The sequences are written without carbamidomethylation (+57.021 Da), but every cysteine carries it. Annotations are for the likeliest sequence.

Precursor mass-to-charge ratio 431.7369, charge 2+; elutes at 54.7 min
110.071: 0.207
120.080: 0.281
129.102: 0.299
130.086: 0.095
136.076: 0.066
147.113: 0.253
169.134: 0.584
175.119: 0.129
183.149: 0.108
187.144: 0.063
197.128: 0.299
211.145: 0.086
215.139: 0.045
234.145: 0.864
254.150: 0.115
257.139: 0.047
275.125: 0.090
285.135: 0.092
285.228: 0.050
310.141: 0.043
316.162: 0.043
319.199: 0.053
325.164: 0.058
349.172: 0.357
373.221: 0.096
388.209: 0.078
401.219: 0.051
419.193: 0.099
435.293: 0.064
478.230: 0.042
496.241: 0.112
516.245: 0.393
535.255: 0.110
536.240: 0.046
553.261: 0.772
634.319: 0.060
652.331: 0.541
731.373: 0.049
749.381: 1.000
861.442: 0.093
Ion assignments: y1 +K 147.113 | y2 +S 234.145 | y3 +N(+0.98) 349.172 | y4 +F 496.241 | y5 +G 553.261 | y6 +V 652.331 | y7 +P 749.381 | b2 +IP 211.145 | y1-H2O 129.102 | y1-NH3 130.086 | y4-H2O 478.230 | y5-H2O 535.255 | y5-NH3 536.240 | y6-H2O 634.319 | y7-H2O 731.373 | a2 183.149 | int(PV-CO) 169.134 | int(PV) 197.128 | int(PVG) 254.150 | int(PVGF) 401.219 | int(VGFN(+0.98)) 419.193 | int(PVGFN(+0.98)) 516.245 | imm F 120.080
Peptide: IPVGFN(+0.98)SK
Confidence in the match: 0.99
Also possible: none
Elemental formula: C40H63N9O12; Mass error: -0.4 ppm; Matched intensity: 83%; Backbone bonds with an ion: 7 of 7; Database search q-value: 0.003; Precursor neutral mass: 861.459 Da; Residues the ladder does not order: none

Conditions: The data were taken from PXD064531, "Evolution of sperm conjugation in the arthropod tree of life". Peptides were generated by digestion with trypsin. Source instrument: Orbitrap Fusion Lumos.